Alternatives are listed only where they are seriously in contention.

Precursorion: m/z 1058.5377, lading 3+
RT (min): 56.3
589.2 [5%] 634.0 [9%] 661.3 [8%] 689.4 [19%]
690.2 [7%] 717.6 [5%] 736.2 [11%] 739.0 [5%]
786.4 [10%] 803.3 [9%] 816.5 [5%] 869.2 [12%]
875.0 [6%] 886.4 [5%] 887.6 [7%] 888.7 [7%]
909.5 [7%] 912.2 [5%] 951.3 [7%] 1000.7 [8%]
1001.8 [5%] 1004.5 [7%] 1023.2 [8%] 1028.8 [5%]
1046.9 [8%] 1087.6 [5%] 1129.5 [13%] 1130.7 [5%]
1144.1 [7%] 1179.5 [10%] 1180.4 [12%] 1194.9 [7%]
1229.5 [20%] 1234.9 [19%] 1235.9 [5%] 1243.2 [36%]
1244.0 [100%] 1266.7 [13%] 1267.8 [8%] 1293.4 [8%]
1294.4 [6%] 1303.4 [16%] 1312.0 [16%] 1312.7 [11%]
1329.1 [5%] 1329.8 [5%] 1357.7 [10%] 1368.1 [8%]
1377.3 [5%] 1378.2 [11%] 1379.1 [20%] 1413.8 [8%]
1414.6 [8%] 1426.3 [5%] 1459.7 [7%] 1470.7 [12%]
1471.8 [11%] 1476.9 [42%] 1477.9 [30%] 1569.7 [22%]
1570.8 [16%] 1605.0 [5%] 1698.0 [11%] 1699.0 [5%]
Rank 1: YC[Carbamidomethyl]VEHPNC[Carbamidomethyl]PAELVKPIHELAVQAVANSK
Conf.: 0.99
Other candidates: none close
Modified residues: carbamidomethylation on C2 and carbamidomethylation on C8
Elemental formula: C139H221N39O42S2
Monoisotopic mass: 3172.5798 Da
Intensity explained: 56%
Precursor neutral mass: 3172.591 Da
Order not shown by the fragments: Y1-E4, N7-E11, P15-I16, A23-V24, N26-K28
Peak assignments: y(7) 717.6, y(8) 816.5, y(9) 887.6, y(10) 1000.7, y(12) 1266.7, y(12) 2+ 634.0, y(14) 1476.9, y(14) 2+ 739.0, y(15) 1605.0, y(15) 2+ 803.3, y(22) 2+ 1194.9, y(23) 2+ 1243.2, y(24) 2+ 1312.0, b(5) 689.4, b(6) 786.4, b(11) 1357.7, b(12) 1470.7, b(12) 2+ 736.2, b(13) 1569.7, b(17) 2+ 1023.2, b(18) 2+ 1087.6, b(19) 2+ 1144.1, b(20) 2+ 1179.5, b(21) 2+ 1229.5, b(22) 2+ 1293.4, b(24) 2+ 1378.2, b(25) 2+ 1413.8, a(5) 661.3, a(9) or y(11) 1129.5, b(5) 13C 690.2, y(10) 13C 1001.8, y(12) 13C 1267.8, b(12) 13C 1471.8, y(14) 13C 1477.9, b(13) 13C 1570.8

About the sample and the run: Sample species: Oncorhynchus mykiss. Recorded for this sample: material: egg; extract: 1% SDS lysate, in-gel trypsin digest. Cleavage enzyme: trypsin. These are CID spectra acquired on LTQ Orbitrap Elite. Expect fragment mass errors of up to 0.5 m/z.